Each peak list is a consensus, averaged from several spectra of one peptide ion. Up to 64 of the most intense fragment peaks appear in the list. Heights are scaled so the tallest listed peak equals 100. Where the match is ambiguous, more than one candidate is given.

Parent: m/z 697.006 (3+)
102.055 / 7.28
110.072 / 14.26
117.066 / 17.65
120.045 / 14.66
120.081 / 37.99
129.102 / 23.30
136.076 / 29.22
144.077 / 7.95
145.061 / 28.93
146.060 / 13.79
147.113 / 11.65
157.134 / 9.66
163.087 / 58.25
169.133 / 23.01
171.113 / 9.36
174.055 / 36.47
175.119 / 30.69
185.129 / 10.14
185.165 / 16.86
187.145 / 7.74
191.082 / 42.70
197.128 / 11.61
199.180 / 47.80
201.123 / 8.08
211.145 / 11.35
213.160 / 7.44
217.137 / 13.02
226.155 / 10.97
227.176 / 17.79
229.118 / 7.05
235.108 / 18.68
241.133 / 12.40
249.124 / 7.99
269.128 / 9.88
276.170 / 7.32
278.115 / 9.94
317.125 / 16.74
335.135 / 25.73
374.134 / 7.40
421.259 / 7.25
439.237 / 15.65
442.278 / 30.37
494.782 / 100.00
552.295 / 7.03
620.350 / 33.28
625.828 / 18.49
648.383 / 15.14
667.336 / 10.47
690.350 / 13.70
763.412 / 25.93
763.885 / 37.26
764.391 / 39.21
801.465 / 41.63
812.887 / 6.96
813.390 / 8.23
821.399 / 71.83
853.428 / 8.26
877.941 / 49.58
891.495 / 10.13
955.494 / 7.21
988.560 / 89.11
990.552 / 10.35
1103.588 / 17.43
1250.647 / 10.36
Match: GSW[Trp->Kynurenin]LDFEFDPKDNLFVR, probability 99%
Modified residues: oxidation to kynurenine on W3
Monoisotopic mass: 2087.9953 Da
Intensity explained: 53%
Backbone bonds with an ion: 13 of 16
From protein: DNA-directed RNA polymerase subunit beta (rpoB, P0A8V2)
Stretches of unproven order: G1-S2, N13-L14, F15-V16
Fragment assignments: 102.055 = immonium E | 117.066 = a2 | 120.081 = immonium F | 145.061 = b2 | 175.119 = y1 | 201.123 = LD-CO internal | 226.155 = PK internal | 229.118 = LD internal | 278.115 = SW[Trp->Kynurenin] internal | 317.125 = b3-H2O | 335.135 = b3 | 421.259 = y3 | 494.782 = y8²⁺ | 552.295 = y9²⁺ | 625.828 = y10²⁺ | 648.383 = y5 | 690.350 = y11²⁺ | 763.412 = y6 | 763.885 = y12²⁺ | 764.391 = y12²⁺+i | 812.887 = y13-NH3²⁺ | 813.390 = y13-NH3²⁺+i | 821.399 = y13²⁺ | 877.941 = y14²⁺ | 891.495 = y7 | 988.560 = y8 | 1103.588 = y9 | 1250.647 = y10

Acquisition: Organism(s): Escherichia coli. The method of fragmentation was HCD.